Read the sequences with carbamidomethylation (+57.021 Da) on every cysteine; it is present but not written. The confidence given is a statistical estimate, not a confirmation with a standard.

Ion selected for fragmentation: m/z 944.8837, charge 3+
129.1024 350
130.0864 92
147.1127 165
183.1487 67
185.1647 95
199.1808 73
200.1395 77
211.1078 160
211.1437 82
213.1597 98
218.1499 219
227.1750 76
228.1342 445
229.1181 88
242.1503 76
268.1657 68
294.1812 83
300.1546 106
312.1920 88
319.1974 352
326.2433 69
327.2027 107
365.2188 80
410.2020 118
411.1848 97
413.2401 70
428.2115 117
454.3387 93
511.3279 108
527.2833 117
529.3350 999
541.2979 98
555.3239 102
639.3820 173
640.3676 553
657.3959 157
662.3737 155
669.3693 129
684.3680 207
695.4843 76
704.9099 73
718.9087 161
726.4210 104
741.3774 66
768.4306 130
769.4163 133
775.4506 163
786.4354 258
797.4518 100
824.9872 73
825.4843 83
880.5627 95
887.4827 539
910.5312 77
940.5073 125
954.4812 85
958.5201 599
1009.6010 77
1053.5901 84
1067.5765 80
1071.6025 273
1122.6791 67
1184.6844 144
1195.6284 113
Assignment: VQVEAIEGGALQKLLVILATEQPLTAK 0.99
PTMs: none | Mass error: -2.8 ppm | From protein: Nucleotide exchange factor SIL1 (SIL1, Q9H173) | Position in protein: 260-286 | Measured neutral mass: 2831.629 Da | Stretches of unproven order: V1-Q2, E4-A5, G8-A10, P23-L24
Fragment ions:
ion	m/z
y1-H2O	129.10
y1-NH3	130.09
y1	147.11
int. PL-CO	183.15
int. LV-CO	185.16
int. LL-CO	199.18
a2	200.14
b2-NH3	211.11
int. PL	211.14
int. LV	213.16
y2	218.15
int. LL	227.18
b2	228.13
int. VE	229.12
int. LQ	242.15
int. PLT-H2O	294.18
int. VEA	300.15
int. PLT	312.19
y3	319.20
int. LLV	326.24
b3	327.20
int. VEAI	413.24
int. QVEA	428.21
int. KLLV	454.34
y5-H2O	511.33
b5	527.28
y5	529.34
y6-H2O	639.38
b6	640.37
y6	657.40
b13++	662.37
b14++	718.91
y7-H2O	768.43
b7	769.42
b15++	775.45
y7	786.44
b16++	824.99
b16++ 13C	825.48
y8	887.48
y9-H2O	940.51
b10	954.48
y9	958.52
y10-H2O	1053.59
b11	1067.58
y10	1071.60
y11	1184.68
b12	1195.63

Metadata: The sample material stems from Homo sapiens. The peptides result from digestion with trypsin. Precursors were fragmented using HCD.